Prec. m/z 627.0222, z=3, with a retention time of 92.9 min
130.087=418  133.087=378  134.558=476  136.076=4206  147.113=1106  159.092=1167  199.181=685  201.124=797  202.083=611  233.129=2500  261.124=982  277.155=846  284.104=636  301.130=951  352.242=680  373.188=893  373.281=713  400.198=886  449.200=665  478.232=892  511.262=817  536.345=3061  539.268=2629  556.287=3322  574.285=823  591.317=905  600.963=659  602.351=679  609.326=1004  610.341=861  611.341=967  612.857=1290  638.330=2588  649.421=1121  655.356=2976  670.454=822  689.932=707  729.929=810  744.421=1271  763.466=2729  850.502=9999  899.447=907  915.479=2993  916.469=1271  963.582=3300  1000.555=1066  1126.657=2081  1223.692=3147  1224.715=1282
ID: VGVWNVPYISNIYLIK isolated at M+1 [very likely, 90%]
Chemical formula: C92H140N20O22; Explained intensity: 73%; Backbone bonds with an ion: 10 of 15; From protein: Procollagen-lysine,2-oxoglutarate 5-dioxygenase 1 (PLOD1, Q02809); Taxon: Homo sapiens; Observed mass: 1878.045 Da (M+1 peak)
Peaks accounted for:
mz,ion
130.087,y1-NH3
136.076,immonium Y
147.113,y1
159.092,immonium W
201.124,int. IS
202.083,int. SN
233.129,int. PY-CO
261.124,int. PY
277.155,int. YI
301.130,int. WN
373.281,y3
400.198,int. VWN
478.232,int. YISN
536.345,y4
539.268,b5-NH3
556.287,b5
638.330,b6-NH3
649.421,y5
655.356,b6
763.466,y6
850.502,y7
915.479,b8
963.582,y8
1126.657,y9
1223.692,y10

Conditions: The material is from Homo sapiens. Conditions of this sample: strain: U2OS; treatment: hydroxyurea; time: 2 h; extract: His10-SUMO-2 conjugate purification (denaturing). The digestion used trypsin. Which fragmentation method? HCD.